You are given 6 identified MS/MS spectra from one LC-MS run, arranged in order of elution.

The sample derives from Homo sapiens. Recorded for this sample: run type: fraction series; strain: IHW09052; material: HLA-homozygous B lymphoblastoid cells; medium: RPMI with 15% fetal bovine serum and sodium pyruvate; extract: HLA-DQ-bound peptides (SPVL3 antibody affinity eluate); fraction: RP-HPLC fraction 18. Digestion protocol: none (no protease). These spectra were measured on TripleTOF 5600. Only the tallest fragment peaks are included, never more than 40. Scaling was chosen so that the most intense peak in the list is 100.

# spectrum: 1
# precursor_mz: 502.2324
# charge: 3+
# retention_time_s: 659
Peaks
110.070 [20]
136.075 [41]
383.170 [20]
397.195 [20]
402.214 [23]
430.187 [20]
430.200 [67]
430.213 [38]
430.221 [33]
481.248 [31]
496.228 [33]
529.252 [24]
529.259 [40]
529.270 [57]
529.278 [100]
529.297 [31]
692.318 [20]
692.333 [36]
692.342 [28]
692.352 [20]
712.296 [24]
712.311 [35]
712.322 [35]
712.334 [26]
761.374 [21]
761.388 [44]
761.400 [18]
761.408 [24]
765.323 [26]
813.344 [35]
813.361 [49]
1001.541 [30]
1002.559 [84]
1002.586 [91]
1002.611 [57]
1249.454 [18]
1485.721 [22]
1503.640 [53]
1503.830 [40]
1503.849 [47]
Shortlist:
1. RSGEVYTCQVEHP: 90%
Molecular formula: C63H97N19O22S | Monoisotopic mass: 1503.6776 Da | Cleavages seen: 5 of 12 | Order not shown by the fragments: R1-E4, C8-Q9, V10-P13
Labelled peaks: 110.070 (imm. H); 136.075 (imm. Y); 397.195 (b7^2); 402.214 (a4); 430.200 (b4); 481.248 (y4); 496.228 (parent-H2O^3); 529.252 (y9-H2O^2); 529.270 (b5); 692.333 (b6); 712.311 (y6); 813.361 (y7)

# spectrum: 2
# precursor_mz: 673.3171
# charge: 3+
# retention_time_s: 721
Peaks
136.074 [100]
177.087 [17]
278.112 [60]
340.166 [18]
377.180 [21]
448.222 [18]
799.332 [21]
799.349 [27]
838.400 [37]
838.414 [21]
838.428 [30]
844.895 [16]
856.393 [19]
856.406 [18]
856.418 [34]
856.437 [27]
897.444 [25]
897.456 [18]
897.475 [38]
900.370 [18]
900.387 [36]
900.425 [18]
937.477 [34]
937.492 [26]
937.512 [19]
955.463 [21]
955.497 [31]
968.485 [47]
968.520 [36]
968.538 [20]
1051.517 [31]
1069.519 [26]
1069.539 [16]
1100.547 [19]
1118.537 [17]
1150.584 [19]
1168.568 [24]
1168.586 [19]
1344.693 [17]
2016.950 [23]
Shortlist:
1. ETVPRSGEVYTCQVEHPS: 90%
Molecular formula: C85H132N24O31S | Monoisotopic mass: 2016.9211 Da | Cleavages seen: 6 of 17 | Order not shown by the fragments: E1-V3, P4-E8, C12-E15, H16-S18
Labelled peaks: 136.074 (imm. Y); 340.166 (y3); 799.332 (y7); 838.400 (b8-H2O); 844.895 (y15^2); 856.418 (b8); 900.387 (y8); 937.477 (b9-H2O); 955.497 (b9); 1100.547 (b10-H2O); 1118.537 (b10)

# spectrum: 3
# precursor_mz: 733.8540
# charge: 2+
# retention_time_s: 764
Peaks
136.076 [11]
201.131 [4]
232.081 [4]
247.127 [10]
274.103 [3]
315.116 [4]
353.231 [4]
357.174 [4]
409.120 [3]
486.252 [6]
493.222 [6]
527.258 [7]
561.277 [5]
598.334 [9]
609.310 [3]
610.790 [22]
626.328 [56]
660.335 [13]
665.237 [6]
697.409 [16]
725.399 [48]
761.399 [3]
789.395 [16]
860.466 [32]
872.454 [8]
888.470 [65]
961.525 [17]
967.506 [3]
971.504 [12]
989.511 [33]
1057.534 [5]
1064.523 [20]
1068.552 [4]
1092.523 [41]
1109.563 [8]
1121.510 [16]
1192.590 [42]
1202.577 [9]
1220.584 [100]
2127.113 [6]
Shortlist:
1. VPRSGEVYTCQVE: 99%
Molecular formula: C62H99N17O22S | Monoisotopic mass: 1465.6871 Da | Cleavages seen: 8 of 12 | Order not shown by the fragments: V1-R3, S4-E6
Labelled peaks: 136.076 (imm. Y); 232.081 (CQ internal); 247.127 (y2); 274.103 (SGE internal); 353.231 (b3); 357.174 (y3-H2O); 486.252 (b9-H2O^2); 527.258 (PRSGE internal); 598.334 (a6); 609.310 (b6-NH3); 610.790 (b11^2); 626.328 (b6); 660.335 (b12^2); 697.409 (a7); 725.399 (b7); 860.466 (a8); 888.470 (b8); 961.525 (a9); 971.504 (b9-H2O); 989.511 (b9); 1064.523 (a10); 1092.523 (b10); 1192.590 (a11); 1202.577 (b11-H2O); 1220.584 (b11)

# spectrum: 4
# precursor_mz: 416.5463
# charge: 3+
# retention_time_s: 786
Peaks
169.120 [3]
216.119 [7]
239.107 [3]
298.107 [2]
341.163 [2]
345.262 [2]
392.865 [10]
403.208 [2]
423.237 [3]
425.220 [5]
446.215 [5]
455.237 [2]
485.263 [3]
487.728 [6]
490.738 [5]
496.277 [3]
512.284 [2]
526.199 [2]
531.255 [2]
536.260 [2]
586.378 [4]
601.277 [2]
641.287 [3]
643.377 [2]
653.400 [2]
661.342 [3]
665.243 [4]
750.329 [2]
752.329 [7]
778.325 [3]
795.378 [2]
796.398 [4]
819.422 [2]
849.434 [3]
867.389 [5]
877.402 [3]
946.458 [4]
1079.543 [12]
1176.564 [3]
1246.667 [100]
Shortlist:
1. APVLDCHTAHIA: 99%
Molecular formula: C54H86N16O16S | Monoisotopic mass: 1246.6128 Da | Cleavages seen: 6 of 11 | Order not shown by the fragments: C6-H7, T8-A12
Labelled peaks: 392.865 (y11^3); 490.738 (y9^2); 496.277 (b5); 512.284 (y5); 531.255 (y10-H2O^2); 752.329 (y7); 867.389 (y8); 1079.543 (y10); 1176.564 (y11)

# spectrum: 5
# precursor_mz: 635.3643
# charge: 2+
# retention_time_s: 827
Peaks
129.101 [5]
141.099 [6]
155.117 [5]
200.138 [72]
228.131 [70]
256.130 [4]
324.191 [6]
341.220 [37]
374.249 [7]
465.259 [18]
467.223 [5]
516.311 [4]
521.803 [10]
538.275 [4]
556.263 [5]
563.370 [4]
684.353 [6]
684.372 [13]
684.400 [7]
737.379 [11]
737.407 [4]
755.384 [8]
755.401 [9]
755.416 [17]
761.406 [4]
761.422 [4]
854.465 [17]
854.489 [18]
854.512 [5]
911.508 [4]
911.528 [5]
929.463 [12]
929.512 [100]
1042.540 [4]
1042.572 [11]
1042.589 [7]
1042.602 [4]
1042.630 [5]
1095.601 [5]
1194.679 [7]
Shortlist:
1. NIIPASTGAAKAVG: 99%
Molecular formula: C55H96N16O18 | Monoisotopic mass: 1268.7089 Da | Cleavages seen: 7 of 13 | Order not shown by the fragments: N1-I2, P4-A5, S6-G8, K11-A12
Labelled peaks: 200.138 (a2); 228.131 (b2); 256.130 (PAS internal); 324.191 (b3-NH3); 341.220 (b3); 374.249 (y4); 465.259 (y11^2); 516.311 (y6); 521.803 (y12^2); 737.379 (b8-NH3); 761.422 (y9); 911.508 (y11-H2O); 929.512 (y11); 1042.589 (y12); 1095.601 (b12); 1194.679 (b13)

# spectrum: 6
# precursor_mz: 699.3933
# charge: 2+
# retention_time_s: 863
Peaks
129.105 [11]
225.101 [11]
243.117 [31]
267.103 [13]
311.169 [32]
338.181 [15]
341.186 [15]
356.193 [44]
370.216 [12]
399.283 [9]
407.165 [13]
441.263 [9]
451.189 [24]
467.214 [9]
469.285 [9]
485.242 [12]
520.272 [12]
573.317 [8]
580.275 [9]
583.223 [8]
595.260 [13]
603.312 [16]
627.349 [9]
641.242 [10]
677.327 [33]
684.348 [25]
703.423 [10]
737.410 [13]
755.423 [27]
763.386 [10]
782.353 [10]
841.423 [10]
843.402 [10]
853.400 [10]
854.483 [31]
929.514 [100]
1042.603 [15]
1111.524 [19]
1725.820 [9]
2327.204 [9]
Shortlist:
1. QNIIPASTGAAKAVG: 90%
Molecular formula: C60H104N18O20 | Monoisotopic mass: 1396.7674 Da | Cleavages seen: 4 of 14 | Order not shown by the fragments: Q1-N2, P5-T8, G9-G15
Labelled peaks: 225.101 (b2-H2O); 243.117 (b2); 338.181 (b3-H2O); 356.193 (b3); 469.285 (b4); 485.242 (PASTGA internal); 573.317 (y7); 603.312 (b13-H2O^2); 929.514 (y11); 1042.603 (y12)